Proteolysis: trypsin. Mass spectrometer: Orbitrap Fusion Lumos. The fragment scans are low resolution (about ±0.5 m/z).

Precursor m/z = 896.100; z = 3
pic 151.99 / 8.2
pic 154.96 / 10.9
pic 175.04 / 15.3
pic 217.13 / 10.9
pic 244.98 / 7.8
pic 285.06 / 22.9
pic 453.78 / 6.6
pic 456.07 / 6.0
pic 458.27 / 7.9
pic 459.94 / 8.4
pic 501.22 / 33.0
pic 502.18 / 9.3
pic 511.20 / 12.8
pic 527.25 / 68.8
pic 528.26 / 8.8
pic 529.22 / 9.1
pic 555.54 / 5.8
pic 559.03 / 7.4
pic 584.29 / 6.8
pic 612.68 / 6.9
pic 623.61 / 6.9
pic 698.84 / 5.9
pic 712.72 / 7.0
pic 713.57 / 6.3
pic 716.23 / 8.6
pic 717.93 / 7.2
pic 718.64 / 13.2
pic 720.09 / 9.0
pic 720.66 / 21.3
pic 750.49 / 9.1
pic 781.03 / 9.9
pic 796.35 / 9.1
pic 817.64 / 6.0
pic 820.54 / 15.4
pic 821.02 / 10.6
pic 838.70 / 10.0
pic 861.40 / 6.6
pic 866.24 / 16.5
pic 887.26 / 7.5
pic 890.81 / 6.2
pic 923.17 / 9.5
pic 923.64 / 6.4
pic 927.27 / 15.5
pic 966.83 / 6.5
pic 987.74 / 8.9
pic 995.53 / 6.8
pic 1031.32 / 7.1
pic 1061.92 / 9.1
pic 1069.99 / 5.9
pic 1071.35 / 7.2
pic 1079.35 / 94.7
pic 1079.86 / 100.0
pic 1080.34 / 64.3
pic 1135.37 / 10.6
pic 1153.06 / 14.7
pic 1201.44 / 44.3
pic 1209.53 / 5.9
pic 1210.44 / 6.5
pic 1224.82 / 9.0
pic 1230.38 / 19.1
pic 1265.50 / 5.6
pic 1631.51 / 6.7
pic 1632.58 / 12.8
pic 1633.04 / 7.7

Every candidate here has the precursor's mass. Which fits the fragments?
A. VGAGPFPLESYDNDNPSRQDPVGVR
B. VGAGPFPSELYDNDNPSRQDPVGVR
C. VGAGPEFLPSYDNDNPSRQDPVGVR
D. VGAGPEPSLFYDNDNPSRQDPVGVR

Final answer: B, VGAGPFPSELYDNDNPSRQDPVGVR. b and y ions matched to peaks: 15 for A, 18 for B, 13 for C and 13 for D.

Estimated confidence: almost certain
Interpreted peaks: 175.04 is y1, 285.06 is b4, 501.22 is a6, 511.20 is b6-H2O, 527.25 is y5, 528.26 is y5 iso1, 529.22 is b6, 612.68 is y11 2+, 720.09 is y19 3+, 820.54 is y22 3+, 866.24 is y15 2+, 923.17 is y16 2+, 987.74 is y17 2+, 995.53 is y9-H2O, 1031.32 is y18 2+, 1079.86 is y19 2+, 1153.06 is y20 2+, 1201.44 is y21 2+, 1224.82 is y11, 1230.38 is y22 2+, 1265.50 is y23 2+